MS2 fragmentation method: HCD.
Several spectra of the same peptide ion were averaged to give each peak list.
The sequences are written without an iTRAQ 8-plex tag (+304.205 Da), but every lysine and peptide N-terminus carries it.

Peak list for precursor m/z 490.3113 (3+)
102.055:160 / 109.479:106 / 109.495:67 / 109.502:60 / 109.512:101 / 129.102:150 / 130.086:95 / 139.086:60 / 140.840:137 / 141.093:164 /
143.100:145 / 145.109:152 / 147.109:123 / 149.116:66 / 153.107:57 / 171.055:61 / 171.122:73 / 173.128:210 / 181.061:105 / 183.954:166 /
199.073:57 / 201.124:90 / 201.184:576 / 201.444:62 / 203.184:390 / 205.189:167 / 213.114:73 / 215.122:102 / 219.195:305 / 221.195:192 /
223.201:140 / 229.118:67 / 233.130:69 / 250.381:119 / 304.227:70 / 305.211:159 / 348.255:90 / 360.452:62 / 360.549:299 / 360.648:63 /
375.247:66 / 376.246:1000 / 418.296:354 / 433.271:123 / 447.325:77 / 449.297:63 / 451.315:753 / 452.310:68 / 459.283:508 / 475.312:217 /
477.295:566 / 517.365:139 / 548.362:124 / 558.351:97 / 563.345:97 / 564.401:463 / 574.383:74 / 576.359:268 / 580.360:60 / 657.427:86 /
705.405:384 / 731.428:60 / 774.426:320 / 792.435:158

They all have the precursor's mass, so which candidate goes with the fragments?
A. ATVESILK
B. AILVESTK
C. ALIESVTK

A
Matches (b and y ions) = 7 for A, 2 for B and 2 for C.

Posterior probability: 99%
Peak annotations:
- 102.055: imm. E
- 173.128: internal-TV-CO
- 201.124: internal-TV
- 229.118: internal-VE
- 305.211: whole tag
- 348.255: a1
- 376.246: b1
- 449.297: a2
- 451.315: y1
- 459.283: b2-H2O
- 477.295: b2
- 548.362: a3
- 558.351: b3-H2O
- 564.401: y2
- 576.359: b3
- 705.405: b4
- 774.426: b5-H2O
- 792.435: b5